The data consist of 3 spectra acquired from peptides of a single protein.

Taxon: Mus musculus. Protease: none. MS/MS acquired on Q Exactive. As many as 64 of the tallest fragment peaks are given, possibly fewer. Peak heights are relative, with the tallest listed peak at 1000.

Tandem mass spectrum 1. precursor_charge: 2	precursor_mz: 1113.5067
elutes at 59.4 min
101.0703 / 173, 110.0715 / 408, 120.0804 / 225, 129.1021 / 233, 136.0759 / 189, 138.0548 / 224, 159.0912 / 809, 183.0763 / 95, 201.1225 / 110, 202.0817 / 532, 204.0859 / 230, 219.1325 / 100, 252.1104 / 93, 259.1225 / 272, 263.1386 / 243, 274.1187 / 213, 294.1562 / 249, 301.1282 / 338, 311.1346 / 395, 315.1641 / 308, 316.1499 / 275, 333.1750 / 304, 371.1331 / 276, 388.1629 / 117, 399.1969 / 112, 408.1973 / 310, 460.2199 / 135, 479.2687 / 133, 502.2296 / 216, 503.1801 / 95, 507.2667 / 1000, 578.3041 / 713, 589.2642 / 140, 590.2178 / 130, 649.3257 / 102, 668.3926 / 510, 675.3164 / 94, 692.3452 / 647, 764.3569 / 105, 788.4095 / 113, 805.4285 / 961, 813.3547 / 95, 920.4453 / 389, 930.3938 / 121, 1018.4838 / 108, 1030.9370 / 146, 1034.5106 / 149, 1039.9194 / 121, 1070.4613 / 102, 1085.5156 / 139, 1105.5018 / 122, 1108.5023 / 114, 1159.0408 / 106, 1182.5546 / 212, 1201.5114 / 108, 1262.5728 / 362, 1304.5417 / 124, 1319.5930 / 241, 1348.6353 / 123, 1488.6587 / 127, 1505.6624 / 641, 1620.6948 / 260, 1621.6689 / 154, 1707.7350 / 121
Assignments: Imm-H (110.0715) | a2 (129.1021) | Imm-W (159.0912) | y2-H2O (201.1225) | internal NS (202.0817) | y2 (219.1325) | internal SW (274.1187) | b3 (294.1562) | internal WN (301.1282) | y3-H2O (315.1641) | y3-NH3 (316.1499) | y3 (333.1750) | internal NVAN (399.1969) | b4 (408.1973) | a5 (479.2687) | y4-NH3 (502.2296) | b5 (507.2667) | b6 (578.3041) | y5-NH3 (589.2642) | b7-NH3 (675.3164) | b7 (692.3452) | b8-NH3 (788.4095) | b8 (805.4285) | b9 (920.4453) | b10 (1034.5106) | b12 (1262.5728) | b13 (1319.5930) | b14-NH3 (1488.6587) | b14 (1505.6624) | b15 (1620.6948) | b16 (1707.7350)
Interpretation: GVHNVANIDNNNGWDSWNSL (0.99)

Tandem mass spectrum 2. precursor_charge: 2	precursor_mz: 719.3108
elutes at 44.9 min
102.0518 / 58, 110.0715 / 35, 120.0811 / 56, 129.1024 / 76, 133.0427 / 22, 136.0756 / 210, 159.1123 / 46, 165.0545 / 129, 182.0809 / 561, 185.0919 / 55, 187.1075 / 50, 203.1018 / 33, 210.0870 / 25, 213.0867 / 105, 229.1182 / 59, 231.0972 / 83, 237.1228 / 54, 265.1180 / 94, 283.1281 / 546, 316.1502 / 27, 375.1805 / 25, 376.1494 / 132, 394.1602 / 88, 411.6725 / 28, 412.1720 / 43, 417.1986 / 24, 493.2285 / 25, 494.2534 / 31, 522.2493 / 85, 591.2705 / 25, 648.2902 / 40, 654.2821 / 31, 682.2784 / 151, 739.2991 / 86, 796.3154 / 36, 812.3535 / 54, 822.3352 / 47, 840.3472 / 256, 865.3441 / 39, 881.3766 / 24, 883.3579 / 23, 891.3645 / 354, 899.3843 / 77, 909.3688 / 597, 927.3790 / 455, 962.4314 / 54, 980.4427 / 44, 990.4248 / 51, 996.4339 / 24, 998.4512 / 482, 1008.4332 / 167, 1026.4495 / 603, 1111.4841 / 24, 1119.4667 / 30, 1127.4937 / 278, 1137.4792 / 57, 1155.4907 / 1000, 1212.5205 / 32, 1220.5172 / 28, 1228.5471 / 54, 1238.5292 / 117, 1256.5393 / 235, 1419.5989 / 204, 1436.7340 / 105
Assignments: Imm-F (120.0811) | Imm-C(cam) (133.0427) | Imm-Y (136.0756) | internal SV-CO (159.1123) | y1 (182.0809) | internal SV (187.1075) | internal ET-CO (203.1018) | internal ET-H2O (213.0867) | internal VE (229.1182) | internal ET (231.0972) | y2-H2O (265.1180) | y2 (283.1281) | internal SVE (316.1502) | b3 (375.1805) | y3-H2O (394.1602) | b7-H2O 2+ (411.6725) | y3 (412.1720) | internal TSVE (417.1986) | y4-H2O (493.2285) | a4 (494.2534) | b4 (522.2493) | a5 (654.2821) | b5 (682.2784) | b6 (739.2991) | a7 (812.3535) | b7-H2O (822.3352) | b7 (840.3472) | a8 (899.3843) | b8-H2O (909.3688) | b8 (927.3790) | a9 (998.4512) | b9-H2O (1008.4332) | b9 (1026.4495) | a10 (1127.4937) | b10-H2O (1137.4792) | b10 (1155.4907) | a11 (1228.5471) | b11-H2O (1238.5292) | b11 (1256.5393)
Interpretation: RMSFC(cam)GTSVETY (0.99)

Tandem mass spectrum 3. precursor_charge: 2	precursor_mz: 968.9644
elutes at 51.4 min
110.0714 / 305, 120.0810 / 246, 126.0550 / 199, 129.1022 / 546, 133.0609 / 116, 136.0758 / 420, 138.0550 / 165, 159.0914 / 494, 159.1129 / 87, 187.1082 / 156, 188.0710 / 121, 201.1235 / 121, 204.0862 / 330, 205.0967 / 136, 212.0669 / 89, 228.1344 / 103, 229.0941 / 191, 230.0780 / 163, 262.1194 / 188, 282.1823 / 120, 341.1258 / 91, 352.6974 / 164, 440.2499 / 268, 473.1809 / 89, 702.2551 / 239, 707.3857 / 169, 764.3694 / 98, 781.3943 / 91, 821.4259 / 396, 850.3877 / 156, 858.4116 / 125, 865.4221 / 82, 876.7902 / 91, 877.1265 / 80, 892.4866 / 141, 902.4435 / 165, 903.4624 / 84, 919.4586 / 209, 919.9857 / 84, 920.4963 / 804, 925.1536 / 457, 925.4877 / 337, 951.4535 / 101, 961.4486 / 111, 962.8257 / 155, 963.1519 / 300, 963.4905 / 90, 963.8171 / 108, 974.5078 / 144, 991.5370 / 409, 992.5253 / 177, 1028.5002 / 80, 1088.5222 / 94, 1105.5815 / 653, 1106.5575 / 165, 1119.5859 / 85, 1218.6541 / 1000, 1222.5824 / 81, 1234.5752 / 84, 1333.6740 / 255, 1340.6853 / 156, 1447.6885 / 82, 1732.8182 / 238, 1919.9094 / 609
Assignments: Imm-H (110.0714) | Imm-W (159.0914) | a2 (159.1129) | b2 (187.1082) | internal SI (201.1235) | y1 (205.0967) | internal IN (228.1344) | internal NN (229.0941) | internal DN (230.0780) | y2 (262.1194) | b3-H2O (282.1823) | y4-NH3 (473.1809) | y6-NH3 (702.2551) | b7 (707.3857) | b15 2+ (781.3943) | b8 (821.4259) | b17-NH3 2+ (858.4116) | b9-NH3 (903.4624) | b9 (920.4963) | b10-NH3 (974.5078) | b10 (991.5370) | b11 (1105.5815) | b12 (1218.6541) | b13 (1333.6740) | b17 (1732.8182)
Interpretation: VSINGVHNVANIDNNNGW (0.99)

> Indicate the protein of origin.
Gastrokine-1 (Gkn1, Q9CR36).

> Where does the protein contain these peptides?
VSINGVHNVANIDNNNGW (40-57), GVHNVANIDNNNGWDSWNSL (44-63), RMSFCGTSVETY (173-184).

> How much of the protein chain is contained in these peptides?
20% coverage, from 36 of 184 residues.